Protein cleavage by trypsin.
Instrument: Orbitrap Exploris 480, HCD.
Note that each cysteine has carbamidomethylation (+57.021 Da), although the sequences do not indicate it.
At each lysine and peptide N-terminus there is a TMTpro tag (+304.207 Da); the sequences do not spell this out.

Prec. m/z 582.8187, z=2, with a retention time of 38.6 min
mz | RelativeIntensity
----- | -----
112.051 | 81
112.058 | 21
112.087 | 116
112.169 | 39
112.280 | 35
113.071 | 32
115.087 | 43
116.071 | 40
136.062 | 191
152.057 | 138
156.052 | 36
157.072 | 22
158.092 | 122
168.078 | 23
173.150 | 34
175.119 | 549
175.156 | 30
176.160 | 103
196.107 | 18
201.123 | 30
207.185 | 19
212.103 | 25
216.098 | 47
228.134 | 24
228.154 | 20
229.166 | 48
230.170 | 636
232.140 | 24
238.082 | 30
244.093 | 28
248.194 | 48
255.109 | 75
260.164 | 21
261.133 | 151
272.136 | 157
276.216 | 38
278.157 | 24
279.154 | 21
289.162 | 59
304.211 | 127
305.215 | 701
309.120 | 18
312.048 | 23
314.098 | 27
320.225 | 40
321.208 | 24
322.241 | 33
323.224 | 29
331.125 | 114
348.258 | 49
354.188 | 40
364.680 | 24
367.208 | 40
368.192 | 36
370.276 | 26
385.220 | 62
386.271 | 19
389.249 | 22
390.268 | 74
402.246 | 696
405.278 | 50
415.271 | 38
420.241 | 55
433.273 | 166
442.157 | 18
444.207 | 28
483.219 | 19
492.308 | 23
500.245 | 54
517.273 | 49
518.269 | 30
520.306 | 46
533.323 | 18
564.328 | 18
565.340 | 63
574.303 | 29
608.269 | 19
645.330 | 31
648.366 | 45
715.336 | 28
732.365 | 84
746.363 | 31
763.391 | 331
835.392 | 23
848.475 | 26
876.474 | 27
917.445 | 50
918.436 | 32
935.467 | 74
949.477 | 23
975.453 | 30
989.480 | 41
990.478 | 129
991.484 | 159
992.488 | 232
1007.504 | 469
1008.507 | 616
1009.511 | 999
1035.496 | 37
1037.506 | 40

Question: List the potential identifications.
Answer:
  QSQDLNR | 0.99

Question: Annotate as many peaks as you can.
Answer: Imm-R-NH3 112.087; y(1)-NH3 158.092; y(1) 175.119; y(2)-NH3 272.136; y(2) 289.162; tag ion 305.215; int(SQD) 331.125; y(3)-NH3 385.220; y(3) 402.246; a(1) 405.278; b(1) 433.273; int(SQDL) 444.207; a(2) 492.308; y(4)-NH3 500.245; y(4) 517.273; b(2) 520.306; precursor-NH3++ 574.303; y(5) 645.330; b(3) 648.366; y(6)-NH3 715.336; y(6) 732.365; b(4)-NH3 746.363; b(4) 763.391; a(5) 848.475; b(5) 876.474

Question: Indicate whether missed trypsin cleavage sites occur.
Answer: Zero missed sites.

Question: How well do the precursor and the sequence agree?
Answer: Referenced to the computed m/z of 582.8182, the error is +0.8 ppm.